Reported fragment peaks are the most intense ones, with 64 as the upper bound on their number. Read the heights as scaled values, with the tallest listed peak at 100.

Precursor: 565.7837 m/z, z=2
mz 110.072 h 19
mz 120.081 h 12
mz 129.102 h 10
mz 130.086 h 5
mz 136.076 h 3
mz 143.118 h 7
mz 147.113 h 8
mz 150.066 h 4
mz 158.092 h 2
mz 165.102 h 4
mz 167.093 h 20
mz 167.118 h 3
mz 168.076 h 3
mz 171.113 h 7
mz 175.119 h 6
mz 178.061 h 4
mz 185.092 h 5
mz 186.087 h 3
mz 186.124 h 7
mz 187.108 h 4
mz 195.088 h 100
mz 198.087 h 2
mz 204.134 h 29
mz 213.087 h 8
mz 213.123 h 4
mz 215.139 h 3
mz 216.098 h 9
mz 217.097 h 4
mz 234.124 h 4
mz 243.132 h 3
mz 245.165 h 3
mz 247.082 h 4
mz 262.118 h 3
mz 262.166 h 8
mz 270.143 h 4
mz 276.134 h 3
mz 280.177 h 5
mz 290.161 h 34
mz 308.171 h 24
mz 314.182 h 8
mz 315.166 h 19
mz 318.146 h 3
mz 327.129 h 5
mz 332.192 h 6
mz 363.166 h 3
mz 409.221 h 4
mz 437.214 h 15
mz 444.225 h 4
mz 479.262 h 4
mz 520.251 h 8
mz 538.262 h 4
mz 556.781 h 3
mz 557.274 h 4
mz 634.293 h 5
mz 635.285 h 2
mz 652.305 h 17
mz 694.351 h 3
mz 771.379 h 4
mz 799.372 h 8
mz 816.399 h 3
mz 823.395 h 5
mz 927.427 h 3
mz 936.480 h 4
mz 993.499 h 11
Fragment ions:
y1+: 147.113
y2+: 204.134
y3+: 332.192
y4+: 479.262
y6+: 694.351
y7+: 823.395
y8+: 936.480
y9+: 993.499
b2+: 195.088
b3+: 308.171
b4+: 437.214
b5+: 538.262
b6+: 652.305
b7+: 799.372
b8+: 927.427
y1-H2O+: 129.102
y1-NH3+: 130.086
y2-H2O+: 186.124
y2-NH3+: 187.108
y3-H2O+: 314.182
y3-NH3+: 315.166
b3-H2O+: 290.161
b5-H2O+: 520.251
b6-H2O+: 634.293
b6-NH3++: 318.146
a2+: 167.093
a3+: 280.177
a4+: 409.221
a7+: 771.379
prec-H2O++: 556.781
prec-NH3++: 557.274
internal GI-CO: 143.118
internal QG-CO: 158.092
internal GI: 171.113
internal QG: 186.087
internal TN-H2O: 198.087
internal IE-CO: 215.139
internal TN: 216.098
internal NF-CO: 234.124
internal IE: 243.132
internal NF: 262.118
internal FQ: 276.134
internal TNF: 363.166
immonium H: 110.072
immonium F: 120.081
Ranked matches: {"HGIETNFQGK": "confident, 99%"}
Formula: C49H75N15O16
Error: +1.1 ppm
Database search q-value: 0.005
Measured neutral mass: 1129.553 Da
Stretches of unproven order: none

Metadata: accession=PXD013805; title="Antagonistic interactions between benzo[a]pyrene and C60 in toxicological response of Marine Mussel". Source organism: Mytilus galloprovincialis. Sample details: material: digestive gland. Protein cleavage by trypsin. Instrument = LTQ Orbitrap Velos.